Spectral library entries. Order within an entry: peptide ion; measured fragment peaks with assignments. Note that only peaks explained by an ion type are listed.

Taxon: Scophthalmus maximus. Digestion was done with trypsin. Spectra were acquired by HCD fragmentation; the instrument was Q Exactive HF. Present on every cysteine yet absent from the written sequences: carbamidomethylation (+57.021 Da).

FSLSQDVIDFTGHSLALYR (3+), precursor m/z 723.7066
110.071	8	imm H
120.081	100	imm F
136.076	14	imm Y
173.129	17	SL-CO internal
175.119	14	y1
185.166	7	VI-CO internal
201.124	19	SL internal
207.113	31	a2
213.161	6	VI internal
216.099	8	SQ internal
217.098	9	b2-H2O
235.108	31	b2
244.093	6	QD internal
330.183	16	b3-H2O
331.126	16	SQD internal
338.182	5	y2
343.160	6	QDV internal
430.192	8	SQDV internal
522.304	7	y4
582.811	8	y10 2+
635.384	6	y5
640.324	18	y11 2+
696.868	29	y12 2+
746.403	20	y13 2+
803.914	30	y14 2+
858.951	6	y15-H2O 2+
859.938	10	b16 2+
867.941	12	y15 2+
902.965	7	y16-NH3 2+
911.463	50	y16 2+
916.496	23	y8
968.010	17	y17 2+
1017.554	24	y9
1164.610	18	y10
1279.638	33	y11
1392.735	18	y12
Confidence: 99%

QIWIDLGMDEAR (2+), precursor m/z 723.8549
159.092	43	imm W
175.119	15	y1
201.123	9	ID-CO internal
214.155	70	a2
224.139	20	b2-H2O
225.123	4	b2-NH3
229.118	5	ID internal
242.150	41	b2
246.156	10	y2
272.178	12	IW-CO internal
300.169	7	IW internal
375.197	10	y3
410.221	11	b3-H2O
411.203	26	b3-NH3
415.199	10	WID internal
428.230	16	b3
490.225	4	y4
524.287	5	b4-NH3
621.264	10	y5
638.329	8	b5-H2O
639.312	9	b5-NH3
678.288	55	y6
714.851	41	parent-H2O 2+
791.372	49	y7
906.399	100	y8
1019.483	53	y9
1205.564	99	y10
Confidence: 99%

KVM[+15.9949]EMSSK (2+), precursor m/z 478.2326
129.102	100	y1-H2O
130.087	22	y1-NH3
147.113	26	y1
234.145	15	y2
446.233	31	parent-CH4SO 2+
452.213	10	y4
469.230	18	parent-H2O 2+
469.721	42	parent-NH3 2+
581.256	9	y5
664.300	28	y6-CH4SO
728.298	32	y6
763.369	22	y7-CH4SO
827.366	27	y7
Confidence: 90%
Could also be: KVMEM[+15.9949]SSK - 5%